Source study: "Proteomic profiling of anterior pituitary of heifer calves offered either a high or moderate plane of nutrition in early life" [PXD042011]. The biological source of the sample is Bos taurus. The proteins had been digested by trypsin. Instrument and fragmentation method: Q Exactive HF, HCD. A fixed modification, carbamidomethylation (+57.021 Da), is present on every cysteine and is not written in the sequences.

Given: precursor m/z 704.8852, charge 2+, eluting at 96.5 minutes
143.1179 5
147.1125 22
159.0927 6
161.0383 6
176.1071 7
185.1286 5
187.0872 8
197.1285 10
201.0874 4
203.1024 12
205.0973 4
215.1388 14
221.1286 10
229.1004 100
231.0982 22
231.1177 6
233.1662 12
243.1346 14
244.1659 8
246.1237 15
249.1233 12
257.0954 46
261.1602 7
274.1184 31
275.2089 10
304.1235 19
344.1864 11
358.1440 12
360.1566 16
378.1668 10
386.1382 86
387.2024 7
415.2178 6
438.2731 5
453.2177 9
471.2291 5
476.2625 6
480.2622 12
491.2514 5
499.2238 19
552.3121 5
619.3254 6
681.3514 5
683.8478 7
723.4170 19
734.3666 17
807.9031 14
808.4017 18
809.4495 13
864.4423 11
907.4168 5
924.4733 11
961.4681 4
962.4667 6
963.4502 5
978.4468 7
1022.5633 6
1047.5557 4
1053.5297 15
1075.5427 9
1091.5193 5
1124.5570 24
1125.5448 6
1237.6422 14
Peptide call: SWLADIPPWVPK (very likely, 90%)
Molecular formula: C70H101N15O16
Theoretical neutral mass: 1407.7551 Da
Intensity explained: 14%
Backbone bonds with an ion: 6 of 11
From protein: Microtubule associated protein 1A (MAP1A, A0A3Q1M9Z4)
Position in protein: 2160-2171
Order taken from the database: S1-W2, D5-I6, P7-V10
Fragment ions:
- y1, 147.1125
- imm(W), 159.0927
- y2, 244.1659
- a2, 246.1237
- b2, 274.1184
- b3, 387.2024
- y8++, 476.2625
- y6, 723.4170
- y9, 1022.5633